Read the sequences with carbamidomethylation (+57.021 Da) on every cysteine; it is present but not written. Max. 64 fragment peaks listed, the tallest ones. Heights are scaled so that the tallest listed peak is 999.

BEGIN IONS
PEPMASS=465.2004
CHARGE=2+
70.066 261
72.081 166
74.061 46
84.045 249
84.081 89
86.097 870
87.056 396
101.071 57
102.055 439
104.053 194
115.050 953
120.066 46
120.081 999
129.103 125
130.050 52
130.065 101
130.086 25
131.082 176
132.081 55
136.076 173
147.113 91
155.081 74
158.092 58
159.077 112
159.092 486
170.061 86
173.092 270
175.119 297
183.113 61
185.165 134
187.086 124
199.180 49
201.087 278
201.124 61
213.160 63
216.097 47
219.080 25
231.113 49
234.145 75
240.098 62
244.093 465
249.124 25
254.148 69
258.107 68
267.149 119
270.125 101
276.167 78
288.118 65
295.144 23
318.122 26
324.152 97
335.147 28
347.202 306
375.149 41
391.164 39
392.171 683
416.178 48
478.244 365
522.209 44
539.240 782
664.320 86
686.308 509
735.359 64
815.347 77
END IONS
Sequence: (+43.01)-AEFFGCR, very likely, 90%
Formula: C40H56N12O12S | Monoisotopic mass: 928.3861 Da | Precursor error: +0.1 ppm | Neutral mass: 928.386 Da
Fragment ions: [(84.045, "imm(E-H2O)"), (87.056, "a1"), (102.055, "imm(E)"), (115.050, "b1"), (120.081, "imm(F)"), (158.092, "y1-NH3"), (175.119, "y1"), (216.097, "a2"), (244.093, "b2"), (267.149, "int(FF-CO)"), (270.125, "y4^2"), (295.144, "int(FF)"), (318.122, "y2-NH3"), (335.147, "y2"), (375.149, "y3-NH3"), (391.164, "b3"), (392.171, "y3"), (522.209, "y4-NH3"), (539.240, "y4"), (686.308, "y5"), (815.347, "y6")]

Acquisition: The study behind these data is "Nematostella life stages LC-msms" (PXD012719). The sample is from Nematostella vectensis. Enzyme used for proteolysis: trypsin. For these measurements the instrument was Q Exactive. Charge deconvolution was applied to those fragments whose charge was readable.